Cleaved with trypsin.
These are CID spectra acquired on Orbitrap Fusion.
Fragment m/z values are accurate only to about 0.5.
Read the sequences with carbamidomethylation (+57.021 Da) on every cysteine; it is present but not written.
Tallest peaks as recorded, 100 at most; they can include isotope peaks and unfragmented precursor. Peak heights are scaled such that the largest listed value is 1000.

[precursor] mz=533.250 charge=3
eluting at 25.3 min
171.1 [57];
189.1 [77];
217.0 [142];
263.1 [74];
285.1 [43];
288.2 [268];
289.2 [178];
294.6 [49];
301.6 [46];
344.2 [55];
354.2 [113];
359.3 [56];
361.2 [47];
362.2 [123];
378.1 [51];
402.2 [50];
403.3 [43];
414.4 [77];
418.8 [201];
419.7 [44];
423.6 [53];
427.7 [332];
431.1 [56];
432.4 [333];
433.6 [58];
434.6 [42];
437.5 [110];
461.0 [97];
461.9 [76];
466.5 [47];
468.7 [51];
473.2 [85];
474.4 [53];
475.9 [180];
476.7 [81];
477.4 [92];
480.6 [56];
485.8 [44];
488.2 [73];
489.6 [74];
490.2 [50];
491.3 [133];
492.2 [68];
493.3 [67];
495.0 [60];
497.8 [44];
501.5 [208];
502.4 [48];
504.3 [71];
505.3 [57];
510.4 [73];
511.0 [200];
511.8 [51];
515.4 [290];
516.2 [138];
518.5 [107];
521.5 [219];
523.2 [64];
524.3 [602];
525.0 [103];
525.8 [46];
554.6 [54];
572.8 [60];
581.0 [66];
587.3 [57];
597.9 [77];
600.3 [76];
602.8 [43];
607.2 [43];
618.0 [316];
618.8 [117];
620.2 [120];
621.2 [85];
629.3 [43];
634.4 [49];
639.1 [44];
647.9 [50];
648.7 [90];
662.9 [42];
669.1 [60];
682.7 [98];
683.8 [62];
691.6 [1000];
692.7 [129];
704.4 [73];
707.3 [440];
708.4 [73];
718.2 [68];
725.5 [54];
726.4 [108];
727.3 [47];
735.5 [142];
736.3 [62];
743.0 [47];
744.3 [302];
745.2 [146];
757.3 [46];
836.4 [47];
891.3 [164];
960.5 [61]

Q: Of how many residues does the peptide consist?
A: 13 amino acid residues.

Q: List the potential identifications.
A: SEFHQDFSEEKSK
Confidence in the match: 99%
Competing matches: nothing close

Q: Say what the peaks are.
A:
691.6: y11²⁺
707.3: y6
427.7: y7²⁺
618.0: y10²⁺
744.3: b6
418.8: y7-H2O²⁺
891.3: b7
745.2: b6 isotope
217.0: b2
491.3: y4
362.2: y3
620.2: y5
354.2: y6²⁺
726.4: b12²⁺
473.2: a4 or y4-H2O
189.1: a2
708.4: y6 isotope
344.2: y3-H2O
629.3: b5

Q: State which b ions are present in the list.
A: b2, b5, b6, b7 and b12.

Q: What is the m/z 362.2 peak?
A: That peak, m/z 362.2, is y3: the last 3 residues (KSK), charge 1+.

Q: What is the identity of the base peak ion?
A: Ion: y11²⁺. m/z: 691.6. Corresponds to the last 11 residues (FHQDFSEEKSK), charge 2+.

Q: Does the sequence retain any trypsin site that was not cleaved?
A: Count: 1. Location: after K11.